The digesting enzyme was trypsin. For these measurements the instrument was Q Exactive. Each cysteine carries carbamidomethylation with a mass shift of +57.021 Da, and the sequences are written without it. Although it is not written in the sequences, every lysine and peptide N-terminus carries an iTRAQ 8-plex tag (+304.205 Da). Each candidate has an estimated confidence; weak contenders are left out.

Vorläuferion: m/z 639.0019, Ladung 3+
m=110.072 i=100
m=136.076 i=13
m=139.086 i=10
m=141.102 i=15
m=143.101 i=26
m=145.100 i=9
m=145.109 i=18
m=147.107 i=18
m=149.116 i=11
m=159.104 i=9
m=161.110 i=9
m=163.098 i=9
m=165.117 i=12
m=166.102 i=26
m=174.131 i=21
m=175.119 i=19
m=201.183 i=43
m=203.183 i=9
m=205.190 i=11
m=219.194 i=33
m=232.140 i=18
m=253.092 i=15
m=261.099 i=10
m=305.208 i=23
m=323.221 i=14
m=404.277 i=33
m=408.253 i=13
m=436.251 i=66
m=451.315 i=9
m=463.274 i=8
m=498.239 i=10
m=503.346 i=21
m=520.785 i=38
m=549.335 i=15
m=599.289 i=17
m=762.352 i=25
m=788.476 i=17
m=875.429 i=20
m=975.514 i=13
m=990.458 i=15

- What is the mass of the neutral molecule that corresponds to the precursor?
  Take the m/z, subtract 1.00728, multiply what remains by 3, and you get 1913.984 Da.

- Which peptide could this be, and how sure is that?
  VVLGDHDIYTHEGR
Confidence: 99%
Lower-ranked matches: -

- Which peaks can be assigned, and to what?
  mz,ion
175.119,y(1) +R
232.140,y(2) +G
498.239,y(4) +HE
599.289,y(5) +T
762.352,y(6) +Y
875.429,y(7) +I
990.458,y(8) +D
404.277,b(1) +V
503.346,b(2) +V
788.476,b(5) +LGD
463.274,b(6)^2 +H
520.785,b(7)^2 +D
253.092,int. DH
110.072,immonium H
136.076,immonium Y
305.208,tag ion